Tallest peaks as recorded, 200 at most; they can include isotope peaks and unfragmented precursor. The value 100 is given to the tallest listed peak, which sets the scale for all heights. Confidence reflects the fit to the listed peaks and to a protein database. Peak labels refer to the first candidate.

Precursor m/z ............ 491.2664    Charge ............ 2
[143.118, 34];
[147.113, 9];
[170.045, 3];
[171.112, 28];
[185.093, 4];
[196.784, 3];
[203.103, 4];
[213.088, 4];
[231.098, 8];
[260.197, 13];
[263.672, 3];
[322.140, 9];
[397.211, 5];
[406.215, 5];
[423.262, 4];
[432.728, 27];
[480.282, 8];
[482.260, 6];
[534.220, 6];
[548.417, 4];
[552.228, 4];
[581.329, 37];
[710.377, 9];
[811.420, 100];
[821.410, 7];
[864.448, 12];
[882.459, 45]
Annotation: y1 +K 147.11, y2 +L 260.20, y3 +Y 423.26, y4 +G 480.28, y5 +T 581.33, y6 +E 710.38, y7 +T 811.42, y7²⁺ 406.22, y8 +A 882.46, b2 +VA 171.11, y7-H2O²⁺ 397.21, y8-H2O 864.45, y8-H2O²⁺ 432.73, a2 143.12, p-H2O²⁺ 482.26, internal TE-CO 203.10, internal TE-H2O 213.09, internal TE 231.10, internal TGY 322.14
Rank 1: VATETGYLK
Confidence in the match: 0.99
Calculated monoisotopic mass: 980.5179 Da
Error: +0.4 ppm
Matched intensity: 92%
Bond coverage: 8 of 8
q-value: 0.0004
From protein: Uncharacterized protein (At4g27380, A0A178V2S0)
Organism: Arabidopsis thaliana
Precursor neutral mass: 980.518 Da
Stretches of unproven order: none

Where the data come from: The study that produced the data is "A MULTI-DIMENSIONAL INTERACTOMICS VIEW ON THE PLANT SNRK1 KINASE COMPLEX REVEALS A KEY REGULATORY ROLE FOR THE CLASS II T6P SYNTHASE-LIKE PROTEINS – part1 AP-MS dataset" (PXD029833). The sample was prepared from Arabidopsis thaliana. Protease used: trypsin.